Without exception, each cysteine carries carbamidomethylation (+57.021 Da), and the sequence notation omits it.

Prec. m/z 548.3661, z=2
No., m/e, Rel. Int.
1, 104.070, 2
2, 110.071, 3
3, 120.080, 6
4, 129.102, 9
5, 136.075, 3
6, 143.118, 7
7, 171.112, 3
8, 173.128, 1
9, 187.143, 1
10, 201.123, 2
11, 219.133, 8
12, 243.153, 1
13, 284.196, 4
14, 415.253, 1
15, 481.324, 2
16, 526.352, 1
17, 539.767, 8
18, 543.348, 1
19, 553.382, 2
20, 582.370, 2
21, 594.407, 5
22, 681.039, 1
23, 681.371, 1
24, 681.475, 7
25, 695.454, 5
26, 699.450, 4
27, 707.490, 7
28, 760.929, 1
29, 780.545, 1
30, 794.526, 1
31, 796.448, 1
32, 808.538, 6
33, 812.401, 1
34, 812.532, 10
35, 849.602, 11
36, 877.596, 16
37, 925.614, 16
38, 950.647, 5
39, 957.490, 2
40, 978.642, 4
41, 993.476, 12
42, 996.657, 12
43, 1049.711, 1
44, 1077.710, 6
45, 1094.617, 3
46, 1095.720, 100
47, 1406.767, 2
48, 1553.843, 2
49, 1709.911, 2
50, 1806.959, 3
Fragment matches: {"219.13": "y2", "415.25": "y4", "543.35": "y5", "699.45": "y6", "812.53": "y7", "925.61": "y8", "171.11": "b2", "284.20": "b3", "553.38": "b5", "681.48": "b6", "877.60": "b8", "978.64": "b9", "201.12": "y2-H2O", "794.53": "y7-H2O", "143.12": "a2", "849.60": "a8", "950.65": "a9", "1095.72": "precursor", "481.32": "internal RKPV"}
Best match: GLIIRKPVTV [near certain, 99%]
Chemical formula: C51H94N14O12
Monoisotopic mass: 1094.7176 Da
Precursor error: +0.1 ppm
Intensity explained: 64%
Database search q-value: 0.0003
From protein: Large ribosomal subunit protein eL19 (RPL19, P84098)
Residues: 48-57
Measured neutral mass: 1094.718 Da
Order taken from the database: G1-L2, P7-V8

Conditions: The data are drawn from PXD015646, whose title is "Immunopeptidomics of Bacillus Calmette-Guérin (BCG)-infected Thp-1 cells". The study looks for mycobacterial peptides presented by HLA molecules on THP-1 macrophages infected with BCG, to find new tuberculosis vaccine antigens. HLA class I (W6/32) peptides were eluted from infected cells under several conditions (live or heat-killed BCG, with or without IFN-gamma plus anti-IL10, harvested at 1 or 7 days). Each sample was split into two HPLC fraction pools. Sample details: organism: Homo sapiens infected with Mycobacterium bovis BCG; strain: THP-1; material: macrophage-like cells (PMA-differentiated); treatment: infection with BCG-GFP; extract: HLA class I-bound peptides (W6/32 immunoprecipitation); fraction: pooled odd HPLC fractions. Take into account that no protease digestion was applied to these peptides. Mass spectrometer used: Orbitrap Fusion Lumos.